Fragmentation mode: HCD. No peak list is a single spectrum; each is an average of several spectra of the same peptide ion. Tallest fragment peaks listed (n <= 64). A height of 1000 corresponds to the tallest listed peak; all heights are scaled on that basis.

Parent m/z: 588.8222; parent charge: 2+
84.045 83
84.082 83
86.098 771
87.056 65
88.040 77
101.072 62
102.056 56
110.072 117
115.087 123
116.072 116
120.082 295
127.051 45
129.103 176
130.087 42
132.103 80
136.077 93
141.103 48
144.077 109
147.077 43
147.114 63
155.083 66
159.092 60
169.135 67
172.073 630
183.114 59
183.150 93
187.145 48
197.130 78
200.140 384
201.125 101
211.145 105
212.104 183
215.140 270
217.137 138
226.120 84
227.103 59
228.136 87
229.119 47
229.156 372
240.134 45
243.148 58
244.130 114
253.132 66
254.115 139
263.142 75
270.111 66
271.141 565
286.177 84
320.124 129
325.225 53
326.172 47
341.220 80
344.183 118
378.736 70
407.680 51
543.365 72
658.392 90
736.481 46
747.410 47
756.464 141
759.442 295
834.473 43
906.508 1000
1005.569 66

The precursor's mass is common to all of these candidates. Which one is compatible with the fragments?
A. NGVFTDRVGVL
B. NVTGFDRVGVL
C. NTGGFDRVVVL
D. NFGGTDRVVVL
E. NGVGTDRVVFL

A, sequence NGVFTDRVGVL. Series b and y, matched ions: 8 for A, 3 for B, 1 for C, 1 for D and 5 for E.

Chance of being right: 99%
Ion assignments: 132.10 [y1+], 543.37 [y5+], 658.39 [y6+], 759.44 [y7+], 906.51 [y8+], 1005.57 [y9+], 172.07 [b2+], 271.14 [b3+], 253.13 [b3-H2O+], 254.12 [b3-NH3+], 87.06 [a1+], 144.08 [a2+], 243.15 [a3+], 86.10 [immonium L/I], 88.04 [immonium D], 120.08 [immonium F]